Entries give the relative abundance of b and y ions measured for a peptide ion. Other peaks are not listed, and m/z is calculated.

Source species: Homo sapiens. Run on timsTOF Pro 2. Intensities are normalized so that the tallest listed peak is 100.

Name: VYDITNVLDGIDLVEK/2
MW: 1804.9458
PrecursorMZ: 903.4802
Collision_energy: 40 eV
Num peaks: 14
378.166 50 b3
488.308 18 y4
491.250 89 b4
592.298 55 b5
603.335 90 y5
706.341 60 b6
773.440 100 y7
805.409 77 b7
888.467 40 y8
1001.551 66 y9
1090.542 69 b10
1100.620 16 y10
1315.710 84 y12
1428.794 55 y13

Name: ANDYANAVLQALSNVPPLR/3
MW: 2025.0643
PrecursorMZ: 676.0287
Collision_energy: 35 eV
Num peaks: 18
241.658 49 y4^2
301.114 35 b3
385.256 100 y3
464.178 43 b4
482.309 74 y4
535.215 47 b5
581.377 51 y5
695.420 91 y6
720.295 44 b7
782.452 95 y7
819.363 70 b8
895.536 22 y8
920.999 7 y17^2
966.573 46 y9
1060.506 32 b10
1094.632 48 y10
1131.543 48 b11
1207.716 36 y11

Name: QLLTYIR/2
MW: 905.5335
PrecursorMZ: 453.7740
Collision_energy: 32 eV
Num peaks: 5
355.234 21 b3
451.266 100 y3
552.314 55 y4
665.398 70 y5
778.482 23 y6

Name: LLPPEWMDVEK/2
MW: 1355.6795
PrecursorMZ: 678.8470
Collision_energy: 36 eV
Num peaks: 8
375.224 100 y3
621.291 27 y5
807.371 79 y6
867.443 56 b7
936.413 11 y7
1033.466 11 y8
1130.519 65 y9
1210.581 11 b10

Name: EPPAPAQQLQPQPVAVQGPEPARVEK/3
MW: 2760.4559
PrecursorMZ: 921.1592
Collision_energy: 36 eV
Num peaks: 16
395.193 43 b4
463.259 100 y8^2
491.769 75 y9^2
605.333 73 y11^2
640.852 45 y12^2
699.415 58 y6
738.912 64 y14^2
851.468 82 y16^2
915.497 51 y17^2
972.039 49 y18^2
1036.068 58 y19^2
1060.542 36 b10
1100.098 37 y20^2
1184.143 46 y22^2
1219.661 18 y23^2
1268.188 46 y24^2

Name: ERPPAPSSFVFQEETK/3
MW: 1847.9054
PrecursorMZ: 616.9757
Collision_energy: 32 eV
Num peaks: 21
368.193 16 b7^2
377.203 24 y3
383.204 18 b3
391.190 33 y6^2
485.243 17 b9^2
506.246 14 y4
551.294 19 b5
634.304 28 y5
649.817 23 y11^2
735.378 13 b7
781.373 100 y6
782.388 16 y14^2
822.410 23 b8
880.441 33 y7
969.479 5 b9
1027.510 13 y8
1068.547 25 b10
1114.542 6 y9
1201.573 11 y10
1215.616 7 b11
1298.626 7 y11

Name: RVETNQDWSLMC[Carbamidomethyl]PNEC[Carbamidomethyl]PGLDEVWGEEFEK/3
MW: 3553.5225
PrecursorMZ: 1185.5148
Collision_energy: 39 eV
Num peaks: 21
552.266 38 y4
615.299 71 b10^2
680.819 51 b11^2
681.309 62 y5
738.330 37 y6
767.857 67 y13^2
843.396 49 b7
847.872 43 y14^2
866.383 7 b14^2
924.410 63 y7
1010.919 40 b16^2
1017.941 60 y17^2
1087.956 34 b18^2
1097.956 18 y18^2
1116.507 100 b9
1144.498 49 b19^2
1152.521 31 y9
1229.591 21 b10
1267.548 25 y10
1360.631 19 b11
1534.706 14 y13

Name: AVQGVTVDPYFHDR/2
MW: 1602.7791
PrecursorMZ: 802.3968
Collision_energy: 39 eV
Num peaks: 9
356.193 100 b4
556.309 61 b6
574.273 69 y4
770.404 59 b8
834.389 71 y6
949.416 58 y7
1048.485 60 y8
1149.532 34 y9
1305.622 48 y11

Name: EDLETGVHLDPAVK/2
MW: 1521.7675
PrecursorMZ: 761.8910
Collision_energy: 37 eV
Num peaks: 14
245.077 20 b2
246.181 51 y2
414.271 100 y4
529.298 33 y5
642.382 52 y6
744.341 49 b7
779.441 38 y7
881.400 28 b8
935.531 47 y9
994.484 38 b9
1036.579 68 y10
1109.511 71 b10
1165.621 33 y11
1376.669 27 b13

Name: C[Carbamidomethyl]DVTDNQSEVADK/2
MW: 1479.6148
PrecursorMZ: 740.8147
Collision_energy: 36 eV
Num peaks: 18
276.065 100 b2
333.177 86 y3
375.133 34 b3
432.245 26 y4
476.181 44 b4
561.288 29 y5
591.208 34 b5
648.320 50 y6
705.251 36 b6
776.378 46 y7
833.309 41 b7
890.421 73 y8
1005.448 6 y9
1049.384 8 b9
1106.496 35 y10
1205.564 39 y11
1320.591 31 y12
1334.516 37 b12